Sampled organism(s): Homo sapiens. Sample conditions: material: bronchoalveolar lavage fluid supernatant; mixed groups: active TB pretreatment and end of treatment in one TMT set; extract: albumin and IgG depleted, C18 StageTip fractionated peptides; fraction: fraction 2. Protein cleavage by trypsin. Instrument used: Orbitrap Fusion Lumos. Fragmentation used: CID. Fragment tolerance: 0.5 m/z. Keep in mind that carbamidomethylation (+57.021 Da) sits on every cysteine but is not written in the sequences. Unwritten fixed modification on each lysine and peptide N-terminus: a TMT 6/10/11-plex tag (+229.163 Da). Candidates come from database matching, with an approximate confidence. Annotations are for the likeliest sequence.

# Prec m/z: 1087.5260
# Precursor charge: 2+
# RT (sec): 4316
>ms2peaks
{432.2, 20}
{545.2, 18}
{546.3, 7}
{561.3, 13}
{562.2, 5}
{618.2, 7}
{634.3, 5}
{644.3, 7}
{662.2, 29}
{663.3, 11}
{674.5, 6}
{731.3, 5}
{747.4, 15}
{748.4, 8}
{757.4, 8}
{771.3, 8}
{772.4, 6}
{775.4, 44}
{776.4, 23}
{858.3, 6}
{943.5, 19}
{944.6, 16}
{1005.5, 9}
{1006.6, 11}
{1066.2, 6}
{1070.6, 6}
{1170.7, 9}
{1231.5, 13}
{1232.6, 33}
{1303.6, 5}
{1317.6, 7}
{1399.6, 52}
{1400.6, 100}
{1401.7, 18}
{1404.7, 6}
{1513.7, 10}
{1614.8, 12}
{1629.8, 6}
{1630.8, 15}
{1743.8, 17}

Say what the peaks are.
b2 432.2
y5 545.2
y5 13C 546.3
b3 561.3
b3 13C 562.2
a4 634.3
b4-H2O 644.3
b4 662.2
b4 13C 663.3
y6 674.5
a5 747.4
b5-H2O 757.4
y7 771.3
b5 775.4
b5 13C 776.4
y8 858.3
b7 943.5
y9 1005.5
y11 1231.5
y13 1399.6
b13 1629.8

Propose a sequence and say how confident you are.
1. SDETLPAPEFSPEPESGR	99%